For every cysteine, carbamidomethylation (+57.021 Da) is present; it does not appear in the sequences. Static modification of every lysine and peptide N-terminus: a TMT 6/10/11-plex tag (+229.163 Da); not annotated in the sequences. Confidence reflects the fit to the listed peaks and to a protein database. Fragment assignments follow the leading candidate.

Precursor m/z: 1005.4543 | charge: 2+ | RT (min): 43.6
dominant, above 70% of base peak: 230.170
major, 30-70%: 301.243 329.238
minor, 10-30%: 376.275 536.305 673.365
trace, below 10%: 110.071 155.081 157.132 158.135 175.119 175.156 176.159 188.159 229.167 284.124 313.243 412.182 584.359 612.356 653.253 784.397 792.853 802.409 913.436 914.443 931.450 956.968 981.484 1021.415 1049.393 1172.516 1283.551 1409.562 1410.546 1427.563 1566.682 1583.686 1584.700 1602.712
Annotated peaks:
m/z 376.275: y1+ +K
m/z 536.305: y2+ +C
m/z 673.365: y3+ +H
m/z 802.409: y4+ +E
m/z 931.450: y5+ +E
m/z 329.238: b1+ +V
m/z 612.356: b4+ +PGE
m/z 784.397: y4-H2O+
m/z 913.436: y5-H2O+
m/z 1172.516: y8-H3PO4+
m/z 1583.686: y12-H3PO4+
m/z 981.484: b8-H3PO4+
m/z 301.243: a1+
m/z 584.359: a4+
m/z 155.081: int PG
m/z 284.124: int PGE
m/z 412.182: int PGEQ
m/z 110.071: imm(H)
m/z 230.170: intact tag
m/z 914.443: y5-H2O+ isotope
Proposed peptide: VPGEQGS[+79.9663]DEEHCK
Assignment confidence: 0.99
Not ruled out: -
Intensity explained: 79%; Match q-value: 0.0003; Protein: Protein timeless homolog (TIMELESS, Q9UNS1); Species: Homo sapiens; Measured neutral mass: 2008.894 Da

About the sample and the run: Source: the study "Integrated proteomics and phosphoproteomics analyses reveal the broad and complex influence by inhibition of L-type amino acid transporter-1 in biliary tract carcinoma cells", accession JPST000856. The sample comes from Homo sapiens. The proteins were cleaved with trypsin. The mass spectrometer was Q Exactive.